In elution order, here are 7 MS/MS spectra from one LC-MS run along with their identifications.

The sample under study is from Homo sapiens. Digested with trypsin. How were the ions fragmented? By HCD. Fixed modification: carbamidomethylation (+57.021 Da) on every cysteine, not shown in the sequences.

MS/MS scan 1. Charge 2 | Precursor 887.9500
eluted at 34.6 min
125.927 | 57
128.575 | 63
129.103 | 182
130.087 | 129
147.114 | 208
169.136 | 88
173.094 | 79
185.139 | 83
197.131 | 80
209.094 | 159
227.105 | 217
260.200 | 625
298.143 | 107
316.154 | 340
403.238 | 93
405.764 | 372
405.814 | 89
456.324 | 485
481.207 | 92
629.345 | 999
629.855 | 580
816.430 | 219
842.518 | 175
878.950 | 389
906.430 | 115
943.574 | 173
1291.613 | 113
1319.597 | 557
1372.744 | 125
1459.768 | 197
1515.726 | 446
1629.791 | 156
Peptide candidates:
* [+42.0106]-TTASDGEQTTREPVLK | 99%
Molecular formula: C73H123N21O30
Backbone bonds with an ion: 9 of 15
Ions assigned: y11^2 = 629.345, y2 = 260.200, b12 = 1319.597, y4 = 456.324, b14 = 1515.726, p-H2O^2 = 878.950, b3 = 316.154, y15^2 = 816.430, b2-H2O = 227.105, y1 = 147.114, y13 = 1459.768, y1-H2O = 129.103, y7 = 842.518, y8 = 943.574, y1-NH3 = 130.087, y12 = 1372.744, b3-H2O = 298.143, internal-PV-CO = 169.136, internal-PV = 197.131, internal-TA = 173.094

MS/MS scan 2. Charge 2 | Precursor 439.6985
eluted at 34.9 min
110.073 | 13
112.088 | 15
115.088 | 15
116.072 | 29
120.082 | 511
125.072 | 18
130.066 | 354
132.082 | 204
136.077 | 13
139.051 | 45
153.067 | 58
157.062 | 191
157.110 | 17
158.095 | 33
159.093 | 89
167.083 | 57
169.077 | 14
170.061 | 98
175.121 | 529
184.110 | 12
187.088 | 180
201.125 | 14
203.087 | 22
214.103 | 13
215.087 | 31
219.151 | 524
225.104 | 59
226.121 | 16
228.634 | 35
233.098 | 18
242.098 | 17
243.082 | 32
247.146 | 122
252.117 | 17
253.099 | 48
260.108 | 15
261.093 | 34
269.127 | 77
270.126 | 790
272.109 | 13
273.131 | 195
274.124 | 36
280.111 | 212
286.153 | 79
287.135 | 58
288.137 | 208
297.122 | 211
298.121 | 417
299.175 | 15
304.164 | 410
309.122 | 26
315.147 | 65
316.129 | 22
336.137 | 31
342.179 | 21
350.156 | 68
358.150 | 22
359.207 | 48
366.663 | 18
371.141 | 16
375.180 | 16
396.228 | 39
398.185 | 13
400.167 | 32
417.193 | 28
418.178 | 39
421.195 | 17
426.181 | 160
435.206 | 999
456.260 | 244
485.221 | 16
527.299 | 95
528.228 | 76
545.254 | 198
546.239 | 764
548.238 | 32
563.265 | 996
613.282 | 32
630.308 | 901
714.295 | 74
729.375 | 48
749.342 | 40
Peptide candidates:
* EWQMER | 99%
Molecular formula: C37H55N11O12S
Backbone bonds with an ion: 5 of 5
Ions assigned: y3 = 435.206, y4 = 563.265, y4-NH3 = 546.239, y1 = 175.121, b2-H2O = 298.121, y2 = 304.164, a2 = 288.137, y4-H2O = 545.254, y4-H2O^2 = 273.131, b3-H2O = 426.181, imm(W) = 159.093, y2-H2O = 286.153, internal-WQ = 315.147, y2-NH3 = 287.135, y5 = 749.342, y3-NH3 = 418.178, internal-ME = 261.093, y1-NH3 = 158.095, internal-ME-H2O = 243.082, y3-H2O = 417.193, b2 = 316.129, y5-NH3^2 = 366.663, internal-ME-CO = 233.098, y1-H2O = 157.110, y5^2 = 375.180, imm(R-NH3) = 112.088, internal-QM = 260.108

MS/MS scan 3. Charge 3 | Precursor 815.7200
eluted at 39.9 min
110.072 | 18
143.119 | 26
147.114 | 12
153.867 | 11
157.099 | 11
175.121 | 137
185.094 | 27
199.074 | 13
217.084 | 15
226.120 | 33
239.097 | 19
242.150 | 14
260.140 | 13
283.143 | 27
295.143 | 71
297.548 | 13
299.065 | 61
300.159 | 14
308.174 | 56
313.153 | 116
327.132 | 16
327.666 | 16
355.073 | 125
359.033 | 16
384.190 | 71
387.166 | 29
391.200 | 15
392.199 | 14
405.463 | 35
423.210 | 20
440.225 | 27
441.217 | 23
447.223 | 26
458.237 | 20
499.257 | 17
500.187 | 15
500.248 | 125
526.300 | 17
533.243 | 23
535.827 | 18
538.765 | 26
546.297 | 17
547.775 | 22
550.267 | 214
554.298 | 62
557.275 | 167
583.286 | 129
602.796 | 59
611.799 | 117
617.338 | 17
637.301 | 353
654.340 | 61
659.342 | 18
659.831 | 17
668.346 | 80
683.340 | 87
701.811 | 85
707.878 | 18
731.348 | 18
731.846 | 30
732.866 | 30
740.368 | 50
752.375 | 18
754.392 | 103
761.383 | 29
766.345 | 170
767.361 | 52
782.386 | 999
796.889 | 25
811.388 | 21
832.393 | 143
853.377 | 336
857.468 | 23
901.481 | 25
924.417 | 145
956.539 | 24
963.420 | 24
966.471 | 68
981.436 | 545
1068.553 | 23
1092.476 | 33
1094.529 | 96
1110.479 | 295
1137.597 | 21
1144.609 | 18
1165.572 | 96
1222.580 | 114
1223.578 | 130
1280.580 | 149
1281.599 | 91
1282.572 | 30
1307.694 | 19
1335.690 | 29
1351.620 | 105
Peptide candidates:
* DRDLGPQPSQAGLEGASESPYDR | 99%
Molecular formula: C101H157N31O40
Backbone bonds with an ion: 18 of 22
Ions assigned: b7 = 782.386, y9 = 981.436, y5 = 637.301, y7 = 853.377, y10 = 1110.479, y4 = 550.267, y6 = 766.345, b5 = 557.275, y12 = 1280.580, y8 = 924.417, y16^2 = 832.393, y1 = 175.121, y11 = 1223.578, b11^2 = 583.286, b4 = 500.248, b12^2 = 611.799, internal-QPS = 313.153, b12 = 1222.580, y13 = 1351.620, a7 = 754.392, b11 = 1165.572, b10 = 1094.529, b13^2 = 668.346, internal-QPS-H2O = 295.143, internal-PSQA = 384.190, b9 = 966.471, internal-PSQAGL = 554.298, b12-H2O^2 = 602.796, internal-PQ = 226.120, y10-H2O = 1092.476, b14^2 = 732.866, y14-NH3^2 = 731.846, b15^2 = 761.383, b3 = 387.166, b13 = 1335.690, b8^2 = 440.225, internal-GPQ = 283.143, internal-PS = 185.094, b10-H2O^2 = 538.765, b16^2 = 796.889, y9-H2O = 963.420, y4-NH3 = 533.243, b10^2 = 547.775, b13-H2O^2 = 659.342, y14-H2O^2 = 731.348, b15-H2O^2 = 752.375, b13-NH3^2 = 659.831, b6^2 = 327.666, internal-SE = 217.084, internal-GLE = 300.159, internal-AGL = 242.150, internal-SE-H2O = 199.074, internal-PS-CO = 157.099

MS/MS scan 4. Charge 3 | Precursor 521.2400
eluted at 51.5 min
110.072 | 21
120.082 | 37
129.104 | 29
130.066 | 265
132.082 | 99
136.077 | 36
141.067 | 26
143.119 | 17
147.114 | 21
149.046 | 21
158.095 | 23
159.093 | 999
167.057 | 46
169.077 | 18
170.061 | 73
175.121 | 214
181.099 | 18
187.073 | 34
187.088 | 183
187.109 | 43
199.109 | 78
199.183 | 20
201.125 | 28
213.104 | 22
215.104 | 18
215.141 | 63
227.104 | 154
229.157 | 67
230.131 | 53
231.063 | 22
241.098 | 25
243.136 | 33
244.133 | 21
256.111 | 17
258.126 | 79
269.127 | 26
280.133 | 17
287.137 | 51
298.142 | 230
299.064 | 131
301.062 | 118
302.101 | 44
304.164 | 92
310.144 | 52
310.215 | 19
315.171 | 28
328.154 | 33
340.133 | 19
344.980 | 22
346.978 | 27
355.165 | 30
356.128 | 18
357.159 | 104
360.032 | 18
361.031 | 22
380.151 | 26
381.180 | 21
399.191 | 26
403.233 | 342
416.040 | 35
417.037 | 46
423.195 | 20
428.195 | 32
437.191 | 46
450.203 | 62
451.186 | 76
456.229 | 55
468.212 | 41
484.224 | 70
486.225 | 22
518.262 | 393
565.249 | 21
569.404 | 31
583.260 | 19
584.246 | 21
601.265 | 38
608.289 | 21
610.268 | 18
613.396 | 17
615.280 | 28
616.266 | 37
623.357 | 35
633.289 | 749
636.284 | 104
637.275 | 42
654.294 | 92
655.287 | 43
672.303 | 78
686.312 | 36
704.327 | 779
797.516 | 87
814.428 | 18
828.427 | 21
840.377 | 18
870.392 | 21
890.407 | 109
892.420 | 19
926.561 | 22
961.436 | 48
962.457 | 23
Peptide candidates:
* WSTPEAWADDVER | 99%
Molecular formula: C69H96N18O24
Backbone bonds with an ion: 8 of 12
Ions assigned: imm(W) = 159.093, y6 = 704.327, y5 = 633.289, y4 = 518.262, y3 = 403.233, internal-PEA = 298.142, y1 = 175.121, internal-PE = 227.104, y7 = 890.407, b3-H2O = 357.159, y11-NH3^2 = 636.284, b6-H2O = 654.294, y2 = 304.164, internal-AW = 258.126, b6 = 672.303, internal-TP = 199.109, internal-PEAW = 484.224, internal-AW-CO = 230.131, internal-TPE-H2O = 310.144, y2-NH3 = 287.137, y8 = 961.436, y7-NH3^2 = 437.191, internal-ADD = 302.101, internal-DV-CO = 187.109, b5 = 601.265, y5-NH3 = 616.266, y6-H2O = 686.312, internal-AD = 187.073, internal-TPE = 328.154, y5-H2O = 615.280, internal-TPEA = 399.191, y1-NH3 = 158.095, internal-DD = 231.063, b5-H2O = 583.260, internal-DV = 215.104, b7-H2O = 840.377, internal-TP-H2O = 181.099, b2-H2O = 256.111, internal-PEA-H2O = 280.133

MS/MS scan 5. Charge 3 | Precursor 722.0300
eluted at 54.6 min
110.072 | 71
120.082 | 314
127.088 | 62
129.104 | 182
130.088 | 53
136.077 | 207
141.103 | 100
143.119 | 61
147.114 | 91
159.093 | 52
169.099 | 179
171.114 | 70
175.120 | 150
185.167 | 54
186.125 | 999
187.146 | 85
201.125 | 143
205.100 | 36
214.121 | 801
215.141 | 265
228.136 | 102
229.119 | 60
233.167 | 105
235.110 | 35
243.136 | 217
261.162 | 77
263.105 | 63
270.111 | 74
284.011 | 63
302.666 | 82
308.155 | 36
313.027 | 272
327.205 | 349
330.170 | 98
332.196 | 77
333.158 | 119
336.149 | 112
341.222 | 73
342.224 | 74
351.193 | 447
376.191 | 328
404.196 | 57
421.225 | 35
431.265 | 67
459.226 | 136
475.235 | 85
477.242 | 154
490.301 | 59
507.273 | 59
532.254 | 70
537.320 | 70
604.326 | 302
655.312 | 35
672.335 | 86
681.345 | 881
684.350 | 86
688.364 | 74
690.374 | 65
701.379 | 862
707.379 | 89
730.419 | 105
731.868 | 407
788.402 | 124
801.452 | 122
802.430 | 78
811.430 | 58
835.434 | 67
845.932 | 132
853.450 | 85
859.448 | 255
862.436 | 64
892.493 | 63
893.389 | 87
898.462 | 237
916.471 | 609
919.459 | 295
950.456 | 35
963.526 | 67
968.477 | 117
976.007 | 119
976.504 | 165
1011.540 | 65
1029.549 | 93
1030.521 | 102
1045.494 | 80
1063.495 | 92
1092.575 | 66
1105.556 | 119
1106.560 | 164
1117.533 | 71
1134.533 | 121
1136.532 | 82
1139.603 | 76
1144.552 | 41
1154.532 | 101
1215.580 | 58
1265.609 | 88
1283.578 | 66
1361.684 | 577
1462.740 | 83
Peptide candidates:
* NVIFDITPGDEAGKFEVNAK | 90%
Molecular formula: C97H150N24O32
Backbone bonds with an ion: 13 of 19
Ions assigned: a2 = 186.125, y13^2 = 681.345, b2 = 214.121, y13 = 1361.684, y14^2 = 731.868, b3 = 327.205, internal-IFD = 376.191, imm(F) = 120.082, y17^2 = 919.459, y1-H2O = 129.104, y18^2 M+1 = 976.504, internal-FDIT = 477.242, y2-NH3 = 201.125, y16^2 = 845.932, y15^2 = 788.402, y18^2 = 976.007, internal-DIT = 330.170, y1 = 147.114, y6 = 707.379, y13-H2O^2 = 672.335, y14 = 1462.740, y3 = 332.196, internal-PGD = 270.111, y9 = 963.526, y4 = 431.265, y10 = 1092.575, y8 = 892.493, y1-NH3 = 130.088
Probable second peptide in the scan: FGQAATMEGIGAIGGTPPAFNR (3+), giving y1 = 175.120, b2 = 205.100, b3 = 333.158, b4 = 404.196, b5 = 475.235, y4 = 507.273, y5 = 604.326, y6 = 701.379, y7 = 802.430, y8 = 859.448, b9 = 893.389, y9 = 916.471, y10 = 1029.549, b11 = 1063.495, b12 = 1134.533

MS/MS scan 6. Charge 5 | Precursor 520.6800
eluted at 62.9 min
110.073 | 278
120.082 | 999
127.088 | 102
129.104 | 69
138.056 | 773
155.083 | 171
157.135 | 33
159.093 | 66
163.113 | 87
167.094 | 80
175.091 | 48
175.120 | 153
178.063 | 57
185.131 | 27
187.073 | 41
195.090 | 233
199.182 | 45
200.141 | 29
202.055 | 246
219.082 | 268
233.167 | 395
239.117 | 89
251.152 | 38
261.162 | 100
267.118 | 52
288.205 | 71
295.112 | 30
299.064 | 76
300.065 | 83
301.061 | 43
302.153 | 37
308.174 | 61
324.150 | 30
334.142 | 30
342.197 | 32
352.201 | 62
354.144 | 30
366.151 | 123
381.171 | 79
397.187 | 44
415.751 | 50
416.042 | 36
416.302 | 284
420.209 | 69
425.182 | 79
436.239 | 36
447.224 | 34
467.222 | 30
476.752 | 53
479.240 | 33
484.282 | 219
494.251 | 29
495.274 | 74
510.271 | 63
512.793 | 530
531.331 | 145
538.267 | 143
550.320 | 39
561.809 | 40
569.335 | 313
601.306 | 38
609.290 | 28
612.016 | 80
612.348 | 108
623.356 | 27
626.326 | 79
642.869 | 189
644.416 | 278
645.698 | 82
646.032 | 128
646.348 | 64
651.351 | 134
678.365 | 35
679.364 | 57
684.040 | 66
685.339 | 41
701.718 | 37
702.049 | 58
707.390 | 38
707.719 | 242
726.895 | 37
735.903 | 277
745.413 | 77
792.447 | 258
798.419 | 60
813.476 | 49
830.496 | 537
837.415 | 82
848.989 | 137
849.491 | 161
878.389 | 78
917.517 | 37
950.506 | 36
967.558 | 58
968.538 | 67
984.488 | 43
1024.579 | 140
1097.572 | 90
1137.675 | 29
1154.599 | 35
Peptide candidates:
* AM[+15.9949]FLADTHLLGEFLGHWLDKLR | 99%
Molecular formula: C121H183N31O31S
Backbone bonds with an ion: 20 of 21
Ions assigned: imm(F) = 120.082, y6 = 830.496, y8^2 = 512.793, internal-FL-CO = 233.167, y9^2 = 569.335, y3 = 416.302, imm(H) = 110.073, y5 = 644.416, y12^2 = 735.903, b2 = 219.082, y13^2 = 792.447, y18^3 = 707.719, internal-GH = 195.090, y7^2 = 484.282, y10^2 = 642.869, b2-CH4SO = 155.083, y14^2 M+1 = 849.491, y1 = 175.120, y4 = 531.331, y8 = 1024.579, y14^2 = 848.989, y16^3 M+1 = 646.032, b3 = 366.151, y15^3 M+1 = 612.348, internal-FL = 261.162, internal-TH = 239.117, y16^3 = 645.698, y15^3 = 612.016, internal-GH-CO = 167.094, internal-GHW = 381.171, internal-ADTH = 425.182, y19^3 = 745.413, y2 = 288.205, imm(W) = 159.093, y17^3 = 684.040, internal-THL = 352.201, internal-LGH = 308.174, y7 = 967.558, internal-M[+15.9949]F-CO = 267.118, y6^2 = 415.751, y6-NH3 = 813.476, internal-AD = 187.073, internal-HL = 251.152, y11^2 = 707.390, b6-CH4SO = 601.306, y12-H2O^2 = 726.895, b3-CH4SO = 302.153, y15^2 = 917.517, internal-FLAD = 447.224, b4 = 479.240, internal-LA-CO = 157.135, y8^3 = 342.197, internal-GEF = 334.142, internal-M[+15.9949]F = 295.112, internal-HW = 324.150, internal-DTH = 354.144, y3-NH3^2 = 200.141, internal-LA = 185.131

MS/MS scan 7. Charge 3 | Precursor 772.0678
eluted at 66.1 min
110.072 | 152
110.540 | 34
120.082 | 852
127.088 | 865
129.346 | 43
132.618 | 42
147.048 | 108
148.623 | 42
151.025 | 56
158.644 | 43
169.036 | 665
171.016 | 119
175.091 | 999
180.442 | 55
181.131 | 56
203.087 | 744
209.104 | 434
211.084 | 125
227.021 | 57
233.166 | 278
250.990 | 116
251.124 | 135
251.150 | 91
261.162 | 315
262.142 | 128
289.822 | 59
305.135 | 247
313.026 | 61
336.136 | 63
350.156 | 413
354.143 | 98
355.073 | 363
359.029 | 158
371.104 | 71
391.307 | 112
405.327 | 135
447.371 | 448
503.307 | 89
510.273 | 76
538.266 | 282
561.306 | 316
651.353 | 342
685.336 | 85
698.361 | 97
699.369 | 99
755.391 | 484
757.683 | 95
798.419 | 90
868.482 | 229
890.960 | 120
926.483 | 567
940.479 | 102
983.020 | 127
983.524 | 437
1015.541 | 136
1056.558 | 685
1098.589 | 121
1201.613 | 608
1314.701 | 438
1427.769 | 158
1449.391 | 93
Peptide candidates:
* AMFLADTHLLGEFLGHWLDK | 99%
Molecular formula: C109H160N26O28S
Backbone bonds with an ion: 13 of 19
Ions assigned: a2 = 175.091, imm(F) = 120.082, b2 = 203.087, y18^2 = 1056.558, y10 = 1201.613, y16^2 = 926.483, y6 = 755.391, y11 = 1314.701, b3 = 350.156, y4 = 561.306, internal-FL = 261.162, internal-FL-CO = 233.166, y7 = 868.482, y12 = 1427.769, imm(H) = 110.072, y8 = 1015.541, y2 = 262.142, y17^2 = 983.020, y15^2 = 890.960, internal-DTH = 354.143, y5 = 698.361, internal-HL = 251.150